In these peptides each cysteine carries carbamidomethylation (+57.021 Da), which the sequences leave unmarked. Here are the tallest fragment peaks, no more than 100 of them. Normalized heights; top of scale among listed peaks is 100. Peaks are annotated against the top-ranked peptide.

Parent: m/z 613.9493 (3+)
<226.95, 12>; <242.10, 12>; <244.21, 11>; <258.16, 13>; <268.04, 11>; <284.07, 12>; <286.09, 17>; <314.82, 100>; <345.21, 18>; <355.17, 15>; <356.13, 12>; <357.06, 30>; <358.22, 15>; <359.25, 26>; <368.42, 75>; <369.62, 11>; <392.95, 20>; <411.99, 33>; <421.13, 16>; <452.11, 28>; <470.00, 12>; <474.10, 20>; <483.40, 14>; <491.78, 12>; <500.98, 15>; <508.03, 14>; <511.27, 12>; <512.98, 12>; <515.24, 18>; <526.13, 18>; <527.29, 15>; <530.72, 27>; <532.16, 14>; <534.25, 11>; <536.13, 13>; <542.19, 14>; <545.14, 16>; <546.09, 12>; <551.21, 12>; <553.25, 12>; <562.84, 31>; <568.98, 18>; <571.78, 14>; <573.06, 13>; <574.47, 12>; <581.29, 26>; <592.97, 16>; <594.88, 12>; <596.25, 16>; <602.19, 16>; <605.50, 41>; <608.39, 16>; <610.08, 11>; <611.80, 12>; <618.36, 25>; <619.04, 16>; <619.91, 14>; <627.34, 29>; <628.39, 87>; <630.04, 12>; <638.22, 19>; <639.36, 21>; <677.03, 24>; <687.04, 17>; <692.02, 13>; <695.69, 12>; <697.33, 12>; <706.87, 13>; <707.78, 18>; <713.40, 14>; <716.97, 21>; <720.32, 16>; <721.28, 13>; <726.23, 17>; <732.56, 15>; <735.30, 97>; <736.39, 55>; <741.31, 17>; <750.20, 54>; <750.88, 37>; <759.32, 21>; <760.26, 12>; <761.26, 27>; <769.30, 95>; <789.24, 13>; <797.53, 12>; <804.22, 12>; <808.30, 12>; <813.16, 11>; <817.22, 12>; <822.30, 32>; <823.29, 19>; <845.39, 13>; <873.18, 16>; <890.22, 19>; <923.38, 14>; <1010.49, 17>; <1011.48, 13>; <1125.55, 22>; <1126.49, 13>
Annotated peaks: 452.11 [y4], 581.29 [y5 +E], 638.22 [y6 +G], 735.30 [y7 +P], 368.42 [y7++], 822.30 [y8 +S], 923.38 [y9 +T], 1010.49 [y10 +S], 1125.55 [y11 +D], 627.34 [y12++ +Q], 677.03 [y13++ +V], 720.32 [y14++ +S], 769.30 [y15++ +P], 553.25 [b11++], 736.39 [y7 13C], 823.29 [y8 13C], 1011.48 [y10 13C], 1126.49 [y11 13C]
Sequence: ESSPSVQDSTSPGEHPAK - 0.99
Molecular formula: C75H118N22O32
Error: -1.2 ppm
Matched intensity: 28%
Bonds covered: 12 of 17
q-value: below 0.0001
From protein: Rho GTPase-activating protein 31 (ARHGAP31, Q2M1Z3)
Residues: 1070-1087

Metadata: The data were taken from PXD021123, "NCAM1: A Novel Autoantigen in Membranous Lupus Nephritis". The biological material was derived from Homo sapiens. Proteins were cut into peptides with trypsin. Recorded with HCD fragmentation (instrument: Orbitrap Fusion Lumos). Fragment tolerance: 0.5 m/z.